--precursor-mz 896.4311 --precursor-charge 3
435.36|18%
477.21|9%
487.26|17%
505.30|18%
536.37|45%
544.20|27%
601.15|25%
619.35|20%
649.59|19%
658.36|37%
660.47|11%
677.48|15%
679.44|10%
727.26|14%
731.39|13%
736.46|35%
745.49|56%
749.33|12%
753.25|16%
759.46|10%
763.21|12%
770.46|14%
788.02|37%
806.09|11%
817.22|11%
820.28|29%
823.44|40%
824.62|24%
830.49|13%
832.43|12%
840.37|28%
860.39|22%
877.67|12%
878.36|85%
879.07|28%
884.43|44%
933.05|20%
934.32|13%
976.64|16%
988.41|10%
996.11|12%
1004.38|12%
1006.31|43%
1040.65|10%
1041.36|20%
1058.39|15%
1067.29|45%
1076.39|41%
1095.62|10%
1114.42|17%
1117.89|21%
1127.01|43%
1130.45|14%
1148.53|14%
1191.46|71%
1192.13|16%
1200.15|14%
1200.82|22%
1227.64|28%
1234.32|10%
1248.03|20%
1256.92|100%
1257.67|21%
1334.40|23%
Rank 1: GYGGGSGAAAASVAAGEGGSGSGGASSITFIR
Confidence in the match: probable, 90%
Mods: none
Explained intensity: 50%
Cleavages seen: 16 of 31
Source protein: Major ampullate spidroin 3B variant 3 (MaSp3B3, A0A8X6WIM3)
Organism: Trichonephila clavipes
Precursor neutral mass: 2686.271 Da
Identified fragments:
435.36|18% (y3)
477.21|9% (unknown)
487.26|17% (unknown)
505.30|18% (unknown)
536.37|45% (y4)
544.20|27% (unknown)
601.15|25% (unknown)
619.35|20% (unknown)
649.59|19% (unknown)
658.36|37% (unknown)
660.47|11% (unknown)
677.48|15% (y15^2)
679.44|10% (unknown)
727.26|14% (unknown)
731.39|13% (unknown)
736.46|35% (y6)
745.49|56% (unknown)
749.33|12% (b10)
753.25|16% (unknown)
759.46|10% (b20-18^2)
763.21|12% (unknown)
770.46|14% (y17^2)
788.02|37% (b21-18^2)
806.09|11% (y18^2)
817.22|11% (unknown)
820.28|29% (b11)
823.44|40% (y7)
824.62|24% (y7 iso1)
830.49|13% (unknown)
832.43|12% (unknown)
840.37|28% (b22^2)
860.39|22% (unknown)
877.67|12% (unknown)
878.36|85% (unknown)
879.07|28% (unknown)
884.43|44% (unknown)
933.05|20% (b25^2)
934.32|13% (unknown)
976.64|16% (b26^2)
988.41|10% (b13-18)
996.11|12% (unknown)
1004.38|12% (unknown)
1006.31|43% (b13)
1040.65|10% (unknown)
1041.36|20% (y24^2)
1058.39|15% (unknown)
1067.29|45% (unknown)
1076.39|41% (b28^2 or y25^2)
1095.62|10% (y11)
1114.42|17% (unknown)
1117.89|21% (unknown)
1127.01|43% (b29^2)
1130.45|14% (b15-18)
1148.53|14% (b15 or y27^2)
1191.46|71% (b30-18^2)
1192.13|16% (unknown)
1200.15|14% (unknown)
1200.82|22% (b30^2)
1227.64|28% (unknown)
1234.32|10% (y30^2)
1248.03|20% (unknown)
1256.92|100% (b31^2)
1257.67|21% (unknown)
1334.40|23% (b17)

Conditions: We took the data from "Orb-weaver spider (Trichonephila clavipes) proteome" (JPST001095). The material is from Trichonephila clavipes. Digestion: trypsin. Mass spectrometer used: LTQ Orbitrap. Fragment tolerance: 0.5 m/z.